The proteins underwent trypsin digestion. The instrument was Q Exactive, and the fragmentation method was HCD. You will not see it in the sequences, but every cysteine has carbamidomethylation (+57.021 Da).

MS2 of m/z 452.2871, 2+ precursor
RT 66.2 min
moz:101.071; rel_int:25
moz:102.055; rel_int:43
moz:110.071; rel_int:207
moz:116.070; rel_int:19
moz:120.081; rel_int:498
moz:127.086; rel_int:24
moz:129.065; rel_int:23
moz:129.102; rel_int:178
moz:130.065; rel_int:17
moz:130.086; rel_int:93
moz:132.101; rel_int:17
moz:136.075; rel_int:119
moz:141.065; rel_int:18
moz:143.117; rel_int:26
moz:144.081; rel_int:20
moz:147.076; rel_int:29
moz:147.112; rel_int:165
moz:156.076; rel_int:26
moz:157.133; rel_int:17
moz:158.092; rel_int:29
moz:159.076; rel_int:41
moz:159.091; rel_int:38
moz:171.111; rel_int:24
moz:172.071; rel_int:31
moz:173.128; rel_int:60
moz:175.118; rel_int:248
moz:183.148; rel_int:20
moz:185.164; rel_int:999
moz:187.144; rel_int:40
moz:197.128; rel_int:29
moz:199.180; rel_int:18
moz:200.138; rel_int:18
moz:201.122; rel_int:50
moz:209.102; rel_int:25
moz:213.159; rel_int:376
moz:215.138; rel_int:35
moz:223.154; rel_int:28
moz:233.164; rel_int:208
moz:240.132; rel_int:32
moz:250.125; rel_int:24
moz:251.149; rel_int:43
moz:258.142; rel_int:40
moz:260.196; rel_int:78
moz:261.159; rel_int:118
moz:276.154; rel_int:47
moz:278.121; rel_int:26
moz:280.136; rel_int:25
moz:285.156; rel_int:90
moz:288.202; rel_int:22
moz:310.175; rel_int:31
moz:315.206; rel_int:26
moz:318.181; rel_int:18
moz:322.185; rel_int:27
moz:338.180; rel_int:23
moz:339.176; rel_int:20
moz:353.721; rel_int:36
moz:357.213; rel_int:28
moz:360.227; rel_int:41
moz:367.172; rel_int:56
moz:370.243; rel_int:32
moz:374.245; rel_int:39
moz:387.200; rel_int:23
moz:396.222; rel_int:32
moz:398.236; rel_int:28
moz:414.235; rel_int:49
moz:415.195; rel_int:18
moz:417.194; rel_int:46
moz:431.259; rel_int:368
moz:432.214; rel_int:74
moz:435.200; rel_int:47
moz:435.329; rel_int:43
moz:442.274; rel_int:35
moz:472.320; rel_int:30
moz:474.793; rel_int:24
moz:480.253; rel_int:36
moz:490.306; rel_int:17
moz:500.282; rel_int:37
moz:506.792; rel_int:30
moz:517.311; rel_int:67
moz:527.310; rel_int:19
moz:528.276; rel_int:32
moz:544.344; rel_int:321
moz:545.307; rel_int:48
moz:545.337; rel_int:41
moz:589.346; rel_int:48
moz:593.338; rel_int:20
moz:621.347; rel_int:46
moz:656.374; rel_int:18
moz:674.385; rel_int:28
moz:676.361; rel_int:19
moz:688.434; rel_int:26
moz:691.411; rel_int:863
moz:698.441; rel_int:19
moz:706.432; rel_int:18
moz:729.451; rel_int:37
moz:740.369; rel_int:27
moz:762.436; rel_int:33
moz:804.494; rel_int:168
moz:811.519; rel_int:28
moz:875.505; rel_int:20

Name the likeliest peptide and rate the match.
VLFLGNLK (prob. 0.99)

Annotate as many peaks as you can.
[(147.112, "y1"), (260.196, "y2"), (431.259, "y4"), (544.344, "y5"), (691.411, "y6"), (804.494, "y7"), (213.159, "b2"), (360.227, "b3"), (129.102, "y1-H2O"), (130.086, "y1-NH3"), (357.213, "y3-NH3"), (414.235, "y4-NH3"), (674.385, "y6-NH3"), (185.164, "a2"), (143.117, "LG-CO internal"), (171.111, "LG internal"), (172.071, "GN internal"), (233.164, "LF-CO internal"), (261.159, "LF internal"), (285.156, "LGN internal"), (318.181, "FLG internal"), (374.245, "LFL internal"), (398.236, "LGNL internal"), (120.081, "immonium F")]

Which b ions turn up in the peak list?
b2 and b3.

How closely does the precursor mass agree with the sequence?
That is an error of +0.8 ppm, since the calculated m/z is 452.2867.

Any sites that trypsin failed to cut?
It has none.